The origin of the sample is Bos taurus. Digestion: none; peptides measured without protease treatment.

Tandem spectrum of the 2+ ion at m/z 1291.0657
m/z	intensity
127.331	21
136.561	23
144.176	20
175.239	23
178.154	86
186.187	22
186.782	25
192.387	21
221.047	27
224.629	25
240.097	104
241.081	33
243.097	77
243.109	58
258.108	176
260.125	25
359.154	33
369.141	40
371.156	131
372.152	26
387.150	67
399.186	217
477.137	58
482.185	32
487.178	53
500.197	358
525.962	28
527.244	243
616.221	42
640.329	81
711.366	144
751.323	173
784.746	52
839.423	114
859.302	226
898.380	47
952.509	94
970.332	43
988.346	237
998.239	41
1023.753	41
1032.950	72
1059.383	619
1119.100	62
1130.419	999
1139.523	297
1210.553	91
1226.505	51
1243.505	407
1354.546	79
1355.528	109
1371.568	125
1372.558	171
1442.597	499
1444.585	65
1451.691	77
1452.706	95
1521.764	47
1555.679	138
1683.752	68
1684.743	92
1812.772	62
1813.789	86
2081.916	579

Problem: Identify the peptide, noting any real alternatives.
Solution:
1) [Acetyl]-AEQEPTAEQLAQIAAENEEDEHS	0.99

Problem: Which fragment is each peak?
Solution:
| m/z | ion |
|---|---|
| 1130.42 | y(10) |
| 1059.38 | y(9) |
| 2081.92 | y(19) |
| 1442.60 | y(13) |
| 1243.51 | y(11) |
| 500.20 | b(4) |
| 1139.52 | b(10) |
| 527.24 | internal PTAEQ |
| 988.35 | y(8) |
| 859.30 | y(7) |
| 399.19 | internal EPTA |
| 258.11 | internal EQ |
| 751.32 | b(7)-H2O |
| 1555.68 | y(14) |
| 371.16 | b(3) |
| 1371.57 | y(12) |
| 240.10 | internal EQ-H2O |
| 1452.71 | b(13) M+1 |
| 1684.74 | y(15) M+1 |
| 1210.55 | b(11) |
| 1813.79 | y(16) M+1 |
| 640.33 | internal PTAEQL |
| 1354.55 | y(12)-NH3 |
| 1451.69 | b(13) |
| 243.10 | b(2) |
| 1032.95 | y(19)-NH3^2+ |
| 1683.75 | y(15) |
| 387.15 | internal EQE |
| 1812.77 | y(16) |
| 243.11 | y(2) |
| 487.18 | y(4) |
| 898.38 | b(8) |
| 970.33 | y(8)-H2O |
| 616.22 | y(5) |
| 369.14 | internal EQE-H2O |
| 482.19 | b(4)-H2O |
| 372.15 | y(3) |

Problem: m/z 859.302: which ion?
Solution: mz=859.302; ion=y(7); description=the last 7 residues (NEEDEHS), charge 1+